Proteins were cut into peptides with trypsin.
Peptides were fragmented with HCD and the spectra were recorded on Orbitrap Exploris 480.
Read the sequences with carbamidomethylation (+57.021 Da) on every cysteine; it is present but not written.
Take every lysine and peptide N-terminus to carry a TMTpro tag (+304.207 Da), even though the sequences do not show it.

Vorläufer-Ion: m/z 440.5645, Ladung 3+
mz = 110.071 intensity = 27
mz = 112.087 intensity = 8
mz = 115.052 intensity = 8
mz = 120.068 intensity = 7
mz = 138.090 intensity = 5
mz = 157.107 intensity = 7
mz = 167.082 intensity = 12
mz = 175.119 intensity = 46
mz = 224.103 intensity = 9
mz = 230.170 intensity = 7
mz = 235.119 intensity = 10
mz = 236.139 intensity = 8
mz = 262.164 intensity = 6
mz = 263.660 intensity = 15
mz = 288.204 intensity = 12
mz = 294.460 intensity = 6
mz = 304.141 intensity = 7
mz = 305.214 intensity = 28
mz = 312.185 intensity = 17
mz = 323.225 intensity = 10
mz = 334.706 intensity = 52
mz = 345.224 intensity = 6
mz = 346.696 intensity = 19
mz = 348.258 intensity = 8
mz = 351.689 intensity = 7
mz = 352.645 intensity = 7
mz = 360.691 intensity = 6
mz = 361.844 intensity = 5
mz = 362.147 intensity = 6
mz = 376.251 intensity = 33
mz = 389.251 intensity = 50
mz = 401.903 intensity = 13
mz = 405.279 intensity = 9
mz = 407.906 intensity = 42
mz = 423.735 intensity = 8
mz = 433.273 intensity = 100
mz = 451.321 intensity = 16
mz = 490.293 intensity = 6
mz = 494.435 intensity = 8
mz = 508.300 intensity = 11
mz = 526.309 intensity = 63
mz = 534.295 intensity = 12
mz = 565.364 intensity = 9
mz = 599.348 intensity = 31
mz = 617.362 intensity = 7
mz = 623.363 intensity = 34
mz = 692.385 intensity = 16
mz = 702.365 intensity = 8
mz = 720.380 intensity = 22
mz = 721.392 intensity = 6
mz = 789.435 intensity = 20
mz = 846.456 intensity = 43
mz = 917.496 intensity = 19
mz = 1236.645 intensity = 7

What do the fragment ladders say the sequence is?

Precursor at m/z 440.5645 and 3+, hence neutral mass 1318.672 Da.

The y series goes from the C-terminus, and its starting value is water plus a proton (19.018):
y1 175.119: +156.101 = R
y2 288.204: +113.085 = L/I
y3 389.251: +101.047 = T
y4 526.309: +137.058 = H
y5 623.363: +97.054 = P
From the last y ion up to MH+: 696.32 = a gap of unknown composition

b series, N-terminal residue first, counted from a proton (1.007):
b1 376.251: +375.244 = A with the terminal +304.21
b2 433.273: +57.022 = G

The complement of y 623.363 lies 264.05 from b 433.273: a gap of unknown composition

Result: AG{264.05}PHTLR, incomplete where a mass is shown. Each L may be isoleucine.

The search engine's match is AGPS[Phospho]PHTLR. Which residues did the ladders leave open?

PS[Phospho] accounts for the 264.05 gap (calc. 264.051).
The whole peptide comes to 1318.672 Da, against 1318.672 measured.

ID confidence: very strong, 99%
Peak labels: 175.119 is y1 +R, 288.204 is y2 +L, 389.251 is y3 +T, 526.309 is y4 +H, 263.660 is y4^2, 623.363 is y5 +P, 312.185 is y5^2, 376.251 is b1 +A, 433.273 is b2 +G, 157.107 is y1-H2O, 508.300 is y4-H2O, 692.385 is y6-H3PO4, 346.696 is y6-H3PO4^2, 789.435 is y7-H3PO4, 846.456 is y8-H3PO4, 423.735 is y8-H3PO4^2, 599.348 is b4-H3PO4, 348.258 is a1, 405.279 is a2, 407.906 is precursor-H3PO4^3, 235.119 is PH internal, 110.071 is imm. H, 112.087 is imm. R-NH3, 305.214 is cleaved tag